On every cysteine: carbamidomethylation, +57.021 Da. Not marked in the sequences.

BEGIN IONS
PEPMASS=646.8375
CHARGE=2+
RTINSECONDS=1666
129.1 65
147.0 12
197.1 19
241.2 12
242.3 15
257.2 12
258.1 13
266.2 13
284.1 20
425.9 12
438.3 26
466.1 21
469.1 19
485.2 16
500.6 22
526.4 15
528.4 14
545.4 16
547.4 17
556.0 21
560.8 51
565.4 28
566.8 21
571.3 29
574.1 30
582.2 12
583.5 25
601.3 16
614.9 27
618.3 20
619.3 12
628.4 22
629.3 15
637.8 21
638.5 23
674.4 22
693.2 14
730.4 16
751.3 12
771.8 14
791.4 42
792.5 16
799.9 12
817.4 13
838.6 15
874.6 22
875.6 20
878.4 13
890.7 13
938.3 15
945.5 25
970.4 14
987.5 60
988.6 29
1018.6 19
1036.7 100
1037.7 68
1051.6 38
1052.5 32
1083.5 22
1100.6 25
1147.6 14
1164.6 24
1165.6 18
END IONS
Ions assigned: 129.1 y1-18, 791.4 y6, 1051.6 y8, 1052.5 y8+i, 1164.6 y9, 628.4 y5, 637.8 p-18(2+), 284.1 y2, 1165.6 y9+i, 485.2 b4-17, 792.5 y6+i, 938.3 y7, 526.4 y8(2+), 242.3 b2, 1147.6 y9-17, 266.2 y2-18, 147.0 y1
Possible identities:
1. KILM(ox)YESQHK | very high, 99%
Chemical formula: C57H93N15O17S
Calculated monoisotopic mass: 1291.6595 Da
Error: +0.8 ppm
Intensity explained: 27%
Cleavages seen: 7 of 9
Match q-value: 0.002
Precursor neutral mass: 1291.660 Da
Order taken from the database: E6-Q8

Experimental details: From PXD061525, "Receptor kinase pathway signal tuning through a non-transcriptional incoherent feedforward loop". The material is from Arabidopsis thaliana. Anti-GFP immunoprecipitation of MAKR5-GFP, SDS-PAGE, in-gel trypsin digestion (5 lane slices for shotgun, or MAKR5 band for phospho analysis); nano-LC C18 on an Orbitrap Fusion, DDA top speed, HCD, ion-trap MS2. The digesting enzyme was trypsin. MS used: Orbitrap Fusion. MS2 resolution: low (0.5 m/z tolerance).